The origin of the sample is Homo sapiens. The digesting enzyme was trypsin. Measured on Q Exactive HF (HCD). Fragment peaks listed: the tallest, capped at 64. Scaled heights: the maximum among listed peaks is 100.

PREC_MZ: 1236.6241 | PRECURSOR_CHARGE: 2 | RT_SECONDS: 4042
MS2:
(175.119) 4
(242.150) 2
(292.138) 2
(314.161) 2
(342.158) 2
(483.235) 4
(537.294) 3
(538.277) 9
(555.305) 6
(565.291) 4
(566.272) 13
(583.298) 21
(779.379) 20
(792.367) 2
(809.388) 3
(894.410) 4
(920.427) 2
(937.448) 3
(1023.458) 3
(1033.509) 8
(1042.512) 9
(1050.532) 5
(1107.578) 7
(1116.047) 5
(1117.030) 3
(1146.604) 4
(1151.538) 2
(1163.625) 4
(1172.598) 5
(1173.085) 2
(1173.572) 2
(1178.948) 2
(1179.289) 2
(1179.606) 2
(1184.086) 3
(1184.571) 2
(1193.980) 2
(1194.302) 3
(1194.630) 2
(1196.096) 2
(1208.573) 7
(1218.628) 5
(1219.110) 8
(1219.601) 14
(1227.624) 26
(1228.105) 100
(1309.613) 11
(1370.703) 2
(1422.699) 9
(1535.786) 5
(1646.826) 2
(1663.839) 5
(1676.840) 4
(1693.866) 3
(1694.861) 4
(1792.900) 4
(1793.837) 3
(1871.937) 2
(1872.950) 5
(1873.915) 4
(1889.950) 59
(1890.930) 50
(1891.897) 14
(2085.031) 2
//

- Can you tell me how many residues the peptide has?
  It has 21 residues.

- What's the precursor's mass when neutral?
  2471.234 Da, obtained as 2 × (m/z − 1.00728).

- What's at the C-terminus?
  R, arginine.

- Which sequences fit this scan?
  QLFH(cam)PEQLITGKEDAANNYAR, 90%

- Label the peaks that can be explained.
  y1 175.119, b2 242.150, int. FH(cam)-CO 314.161, int. FH(cam) 342.158, a4 555.305, b4-H2O 565.291, b4-NH3 566.272, b4 583.298, y7 779.379, b6-NH3 792.367, b6 809.388, y8 894.410, b7-NH3 920.427, b7 937.448, y9 1023.458, b8-NH3 1033.509, y18^2 1042.512, b8 1050.532, y19^2 1116.047, b9-NH3 1146.604, y10 1151.538, b9 1163.625, y20^2 1172.598, y11 1208.573, precursor-H2O^2 1227.624, precursor-NH3^2 1228.105, y12 1309.613, y13 1422.699, y14 1535.786, y15-NH3 1646.826, y15 1663.839, b14-NH3 1676.840, b14 1693.866, b14 M+1 1694.861, y16 1792.900, y17-H2O 1871.937, y17 1889.950